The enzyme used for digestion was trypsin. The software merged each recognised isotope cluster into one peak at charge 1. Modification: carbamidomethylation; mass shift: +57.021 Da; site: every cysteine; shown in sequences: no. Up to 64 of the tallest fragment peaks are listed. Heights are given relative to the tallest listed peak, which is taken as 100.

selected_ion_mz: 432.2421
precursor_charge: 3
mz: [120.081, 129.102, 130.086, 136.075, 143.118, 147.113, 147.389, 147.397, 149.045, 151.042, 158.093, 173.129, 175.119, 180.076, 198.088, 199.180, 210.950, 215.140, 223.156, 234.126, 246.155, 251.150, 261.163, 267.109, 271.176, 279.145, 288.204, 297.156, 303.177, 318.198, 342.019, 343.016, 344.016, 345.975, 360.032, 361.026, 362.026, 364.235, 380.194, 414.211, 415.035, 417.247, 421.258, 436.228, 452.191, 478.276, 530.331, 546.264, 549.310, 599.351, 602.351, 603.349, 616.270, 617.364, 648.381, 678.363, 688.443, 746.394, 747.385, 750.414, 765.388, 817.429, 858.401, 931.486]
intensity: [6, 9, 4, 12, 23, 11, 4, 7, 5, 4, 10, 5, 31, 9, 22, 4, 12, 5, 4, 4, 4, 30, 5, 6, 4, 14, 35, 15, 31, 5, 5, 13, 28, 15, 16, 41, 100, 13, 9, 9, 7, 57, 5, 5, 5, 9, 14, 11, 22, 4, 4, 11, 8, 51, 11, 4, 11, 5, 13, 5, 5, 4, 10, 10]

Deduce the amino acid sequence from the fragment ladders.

The uncharged mass of the precursor at m/z 432.2421 (3+) is 1293.704 Da.

Take water plus a proton (19.018) as the start and read the y series from the C-terminus:
y1 175.119: +156.101 = R
y2 288.204: +113.085 = L/I
y3 417.247: +129.043 = E
y4 530.331: +113.084 = L/I
y5 617.364: +87.033 = S
y? 931.486: +314.122 = tentatively Q + W, order unknown
From the last y ion to the whole peptide (MH+): 363.23 = a gap, not read here

Reading from the N-terminal end, the b series starts at a proton (1.007):
b? 364.235: +363.228 = a gap, not read here
b? 478.276: +114.041 = N
b? 549.310: +71.034 = A
b? 678.363: +129.053 = E
b? 765.388: +87.025 = S

What the steps support is <gap 363.228>NAESLELR; they leave the rest open. I and L are not distinguished.

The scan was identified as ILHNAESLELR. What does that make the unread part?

- ILH: calculated 363.227, observed 363.228
The peptide's calculated mass is 1293.704 Da.

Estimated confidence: 98%
Explained peaks: y3 (417.247), y5 (617.364), y2 (288.204), y1 (175.119), b5 (549.310), y4 (530.331), b3 (364.235), b7-H2O (747.385), y1-NH3 (158.093), y8 (931.486), b4 (478.276), b7 (765.388), internal HNAE (452.191), b6 (678.363), y5-H2O (599.351), y2-NH3 (271.176), a2 (199.180)